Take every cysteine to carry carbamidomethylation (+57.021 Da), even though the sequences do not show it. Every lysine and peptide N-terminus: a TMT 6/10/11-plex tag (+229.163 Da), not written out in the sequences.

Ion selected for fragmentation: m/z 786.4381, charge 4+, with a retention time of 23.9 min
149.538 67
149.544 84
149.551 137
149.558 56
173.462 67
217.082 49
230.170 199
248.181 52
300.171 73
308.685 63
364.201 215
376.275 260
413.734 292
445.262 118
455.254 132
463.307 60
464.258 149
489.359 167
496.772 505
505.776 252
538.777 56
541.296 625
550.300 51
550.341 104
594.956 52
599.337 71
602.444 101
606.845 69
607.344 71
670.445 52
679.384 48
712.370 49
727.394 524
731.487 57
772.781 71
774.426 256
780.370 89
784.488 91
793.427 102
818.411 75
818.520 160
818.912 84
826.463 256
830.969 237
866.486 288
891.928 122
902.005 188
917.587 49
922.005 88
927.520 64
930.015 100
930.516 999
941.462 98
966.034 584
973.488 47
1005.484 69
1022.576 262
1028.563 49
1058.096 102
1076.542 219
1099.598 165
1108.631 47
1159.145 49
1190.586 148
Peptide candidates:
  SAGPGQVTTALAGAAIKNPGENESSK, probability 99%
Calculated monoisotopic mass: 3141.7238 Da | Matched intensity: 55% | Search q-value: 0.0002 | Source protein: Golgi-associated RAB2 interactor protein 3 (GARIN3, Q8TC56) | Location: 303-328 | Precursor neutral mass: 3141.723 Da | Residues whose order the peaks leave open: S1-G3, P4-G5, P19-E21
Peak labels:
* 217.082 = int(ES)
* 230.170 = tag ion
* 376.275 = y1
* 445.262 = b3
* 463.307 = y2
* 538.777 = y8++
* 550.341 = y3
* 599.337 = b5
* 679.384 = y4
* 727.394 = b6
* 774.426 = y10++
* 793.427 = y5
* 826.463 = b7
* 830.969 = y11++
* 866.486 = y12++
* 902.005 = y13++
* 922.005 = y14-NH3++
* 927.520 = b8
* 930.516 = y14++
* 966.034 = y15++
* 1022.576 = y16++
* 1028.563 = b9
* 1058.096 = y17++
* 1076.542 = y8
* 1099.598 = b10
* 1159.145 = y19++
* 1190.586 = y9

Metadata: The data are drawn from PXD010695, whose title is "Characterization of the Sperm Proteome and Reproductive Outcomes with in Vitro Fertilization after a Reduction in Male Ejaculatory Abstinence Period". The sample under study is from Homo sapiens. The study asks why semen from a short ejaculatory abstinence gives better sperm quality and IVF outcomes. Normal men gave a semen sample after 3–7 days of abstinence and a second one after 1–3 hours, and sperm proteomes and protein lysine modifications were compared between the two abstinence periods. Recorded for this sample: material: sperm from semen; clinical group: normal. The peptides result from digestion with trypsin. Run on Orbitrap Fusion, fragmented with HCD.